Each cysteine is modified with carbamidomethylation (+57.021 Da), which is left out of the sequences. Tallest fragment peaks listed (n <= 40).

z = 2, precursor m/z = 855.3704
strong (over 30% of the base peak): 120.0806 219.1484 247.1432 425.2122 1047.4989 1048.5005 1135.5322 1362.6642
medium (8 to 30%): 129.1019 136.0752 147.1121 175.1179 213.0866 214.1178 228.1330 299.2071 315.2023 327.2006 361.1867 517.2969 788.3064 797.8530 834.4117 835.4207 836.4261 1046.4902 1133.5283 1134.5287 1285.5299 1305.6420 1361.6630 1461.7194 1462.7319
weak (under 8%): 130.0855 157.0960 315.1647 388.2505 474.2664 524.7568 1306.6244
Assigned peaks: Imm-F at 120.0806, y3 at 425.2122, y1 at 175.1179, b11 at 1285.5299, y13²⁺ at 797.8530, Imm-Y at 136.0752
Candidate: DRDFSEYLSGN[Deamidated]SYR
Confidence in the match: very low
Neutral mass: 1708.726 Da

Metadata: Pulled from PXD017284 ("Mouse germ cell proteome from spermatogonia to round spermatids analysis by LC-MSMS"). This sample is of Mus musculus origin. Sample details: material: male germ cells; fraction: fraction 1. The sample was digested using trypsin. Spectra from Q Exactive HF, fragmentation method HCD.